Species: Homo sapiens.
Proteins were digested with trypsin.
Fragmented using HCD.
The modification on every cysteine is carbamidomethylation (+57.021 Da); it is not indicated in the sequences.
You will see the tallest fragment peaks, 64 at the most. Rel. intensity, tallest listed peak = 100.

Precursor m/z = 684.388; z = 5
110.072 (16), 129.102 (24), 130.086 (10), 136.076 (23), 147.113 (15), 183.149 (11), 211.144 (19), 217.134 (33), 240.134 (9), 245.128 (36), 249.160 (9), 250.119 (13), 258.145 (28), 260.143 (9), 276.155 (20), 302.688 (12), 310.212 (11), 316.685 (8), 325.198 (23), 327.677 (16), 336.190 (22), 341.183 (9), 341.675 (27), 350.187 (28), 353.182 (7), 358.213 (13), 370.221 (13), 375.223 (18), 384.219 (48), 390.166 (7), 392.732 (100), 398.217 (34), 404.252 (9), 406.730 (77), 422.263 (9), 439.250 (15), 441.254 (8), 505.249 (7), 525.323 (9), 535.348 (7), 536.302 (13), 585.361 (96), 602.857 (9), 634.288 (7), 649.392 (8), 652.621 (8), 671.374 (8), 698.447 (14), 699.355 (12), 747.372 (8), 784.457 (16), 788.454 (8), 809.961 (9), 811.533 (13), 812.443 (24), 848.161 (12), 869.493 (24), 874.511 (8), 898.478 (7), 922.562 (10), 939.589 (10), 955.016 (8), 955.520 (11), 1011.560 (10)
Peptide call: RKHNYLPFIM[Oxidation]ELLKTLAEHQQLIPLVEK
Confidence in the match: highly likely, 90%
Alternative assignments: none found
Modifications: oxidation on M10; Molecular formula: C158H257N41O41S; Calculated mass: 3416.9006 Da; Bond coverage: 13 of 27; Source protein: Ubiquitin carboxyl-terminal hydrolase isozyme L5 (UCHL5, Q9Y5K5); Position in protein: 288-315; Residues the ladder does not order: R1-H3, P7-K14, T15-E18, H19-Q20, P24-L25
Peak annotations: [(110.07, "H immonium"), (129.10, "y1-H2O"), (130.09, "y1-NH3"), (136.08, "Y immonium"), (147.11, "y1"), (183.15, "internal LP-CO"), (211.14, "internal LP"), (217.13, "internal PF-CO"), (245.13, "internal PF"), (258.15, "y2-H2O"), (260.14, "b4-NH3++"), (276.16, "y2"), (310.21, "internal PLV"), (341.18, "b5-H2O++"), (341.68, "b5-NH3++"), (350.19, "b5++"), (358.21, "internal LPF"), (375.22, "y3"), (390.17, "internal IM[Oxidation]E"), (398.22, "b6-NH3++"), (404.25, "b3-H2O"), (406.73, "b6++"), (422.26, "b3"), (505.25, "internal PFIM[Oxidation]"), (525.32, "y9-H2O++"), (536.30, "b4"), (585.36, "y5"), (602.86, "y10++"), (634.29, "internal PFIM[Oxidation]E"), (698.45, "y6"), (747.37, "internal PFIM[Oxidation]EL"), (809.96, "y14++"), (811.53, "y7"), (869.49, "y22+++"), (922.56, "y8-NH3"), (939.59, "y8")]